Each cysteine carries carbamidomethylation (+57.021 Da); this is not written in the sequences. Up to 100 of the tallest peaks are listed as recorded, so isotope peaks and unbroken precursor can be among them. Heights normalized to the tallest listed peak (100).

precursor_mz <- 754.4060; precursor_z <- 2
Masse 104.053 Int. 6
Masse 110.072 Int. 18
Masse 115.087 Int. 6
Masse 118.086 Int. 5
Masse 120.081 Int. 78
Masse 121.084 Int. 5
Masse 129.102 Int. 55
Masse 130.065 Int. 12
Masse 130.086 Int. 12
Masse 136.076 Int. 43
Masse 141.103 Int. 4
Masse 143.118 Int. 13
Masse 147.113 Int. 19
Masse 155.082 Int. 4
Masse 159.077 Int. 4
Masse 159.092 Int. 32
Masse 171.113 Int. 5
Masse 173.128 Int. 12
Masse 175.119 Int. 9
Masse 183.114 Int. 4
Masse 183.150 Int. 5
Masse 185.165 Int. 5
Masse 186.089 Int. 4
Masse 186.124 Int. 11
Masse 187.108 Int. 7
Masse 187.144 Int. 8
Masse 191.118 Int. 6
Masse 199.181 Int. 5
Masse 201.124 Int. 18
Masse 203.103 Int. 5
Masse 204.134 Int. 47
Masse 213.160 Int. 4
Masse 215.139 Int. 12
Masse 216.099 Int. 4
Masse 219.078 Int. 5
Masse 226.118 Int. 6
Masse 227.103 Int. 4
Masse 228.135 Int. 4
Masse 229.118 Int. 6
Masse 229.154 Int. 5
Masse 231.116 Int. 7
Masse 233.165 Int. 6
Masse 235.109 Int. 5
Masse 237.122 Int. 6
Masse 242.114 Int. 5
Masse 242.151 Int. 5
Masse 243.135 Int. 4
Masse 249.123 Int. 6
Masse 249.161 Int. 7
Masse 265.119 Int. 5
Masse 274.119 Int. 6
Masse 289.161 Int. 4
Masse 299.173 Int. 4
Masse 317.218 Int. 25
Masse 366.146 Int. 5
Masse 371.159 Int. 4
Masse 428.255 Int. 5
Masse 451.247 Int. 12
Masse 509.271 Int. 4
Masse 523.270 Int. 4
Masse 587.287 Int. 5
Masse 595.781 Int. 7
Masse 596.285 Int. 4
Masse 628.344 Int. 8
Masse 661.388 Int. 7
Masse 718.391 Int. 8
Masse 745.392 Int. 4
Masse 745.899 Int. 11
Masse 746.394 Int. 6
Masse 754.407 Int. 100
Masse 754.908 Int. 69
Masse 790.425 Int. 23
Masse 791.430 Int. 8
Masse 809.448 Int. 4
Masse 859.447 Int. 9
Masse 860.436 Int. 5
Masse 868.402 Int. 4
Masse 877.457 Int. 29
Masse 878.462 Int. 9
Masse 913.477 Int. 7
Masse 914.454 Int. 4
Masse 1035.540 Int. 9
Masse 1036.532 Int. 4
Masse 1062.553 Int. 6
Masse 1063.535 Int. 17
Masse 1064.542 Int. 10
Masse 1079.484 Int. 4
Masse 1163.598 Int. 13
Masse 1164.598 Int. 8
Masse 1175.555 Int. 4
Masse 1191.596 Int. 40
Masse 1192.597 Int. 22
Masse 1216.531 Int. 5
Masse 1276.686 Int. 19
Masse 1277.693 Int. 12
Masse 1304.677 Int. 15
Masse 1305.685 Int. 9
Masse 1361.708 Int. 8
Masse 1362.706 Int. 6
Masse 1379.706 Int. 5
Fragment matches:
147.113	y1
204.134	y2
317.218	y3
718.391	y6
451.247	b3
661.388	b5
790.425	b6
877.457	b7
1063.535	b8
1191.596	b9
1304.677	b10
1361.708	b11
129.102	y1-H2O
130.086	y1-NH3
186.124	y2-H2O
187.108	y2-NH3
428.255	y4-NH3
859.447	b7-H2O
860.436	b7-NH3
523.270	b8-H2O 2+
1035.540	a8
1163.598	a9
1276.686	a10
745.899	p-NH3 2+
754.407	p 2+
143.118	internal IG-CO
171.113	internal IG
215.139	internal LE-CO
242.151	internal QI
243.135	internal LE
274.119	internal SW
299.173	internal QIG
120.081	immonium F
159.092	immonium W
121.084	immonium F 13C
746.394	p-NH3 2+ 13C
754.908	p 2+ 13C
791.430	b6 13C
878.462	b7 13C
1064.542	b8 13C
1164.598	a9 13C
1192.597	b9 13C
1277.693	a10 13C
1305.685	b10 13C
1362.706	b11 13C
First choice: RFFPLESWQIGK, 0.99
Modifications: none; Molecular formula: C73H106N18O17; Precursor error: -0.6 ppm; Intensity explained: 70%; Cleavages seen: 8 of 11; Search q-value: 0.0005; Protein's organism: Homo sapiens; Observed mass: 1506.797 Da; Peptide ends: one end was not made by the enzyme

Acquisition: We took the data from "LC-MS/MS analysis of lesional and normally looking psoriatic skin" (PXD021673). The material is from Homo sapiens. Proteolytic enzyme: trypsin. Acquired on Q Exactive with HCD.